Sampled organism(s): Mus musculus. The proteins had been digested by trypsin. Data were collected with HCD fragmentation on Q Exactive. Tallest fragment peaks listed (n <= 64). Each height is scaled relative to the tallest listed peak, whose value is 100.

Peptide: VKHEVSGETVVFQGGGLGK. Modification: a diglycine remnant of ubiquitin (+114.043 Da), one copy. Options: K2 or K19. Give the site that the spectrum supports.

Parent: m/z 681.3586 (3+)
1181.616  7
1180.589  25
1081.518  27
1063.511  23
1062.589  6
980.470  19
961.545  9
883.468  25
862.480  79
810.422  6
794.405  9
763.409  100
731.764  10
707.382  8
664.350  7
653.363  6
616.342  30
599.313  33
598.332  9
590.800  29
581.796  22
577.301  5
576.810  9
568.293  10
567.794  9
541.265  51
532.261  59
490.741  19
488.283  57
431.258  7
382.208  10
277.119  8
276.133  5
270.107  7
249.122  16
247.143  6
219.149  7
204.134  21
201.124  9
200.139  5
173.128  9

There is a fit between b9^2 at 541.265, y8 at 763.409 and y9 at 862.480 and K2, and none between b9^2 at 541.265, y8 at 763.409 and y9 at 862.480 and K19. Modification site K2, peptide VK[GG]HEVSGETVVFQGGGLGK.

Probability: 0.99
Marked peaks:
y2	204.134
y5	431.258
y6	488.283
y7	616.342
y8	763.409
y8^2	382.208
y9	862.480
y10	961.545
y11	1062.589
b5	707.382
b6	794.405
b8	980.470
b8^2	490.741
b9	1081.518
b9^2	541.265
b10	1180.589
b10^2	590.800
y7-NH3	599.313
b9-H2O	1063.511
b9-H2O^2	532.261
b10-H2O^2	581.796
int(TV-CO)	173.128
int(TV)	201.124
int(VF-CO)	219.149
int(VF)	247.143
int(FQ)	276.133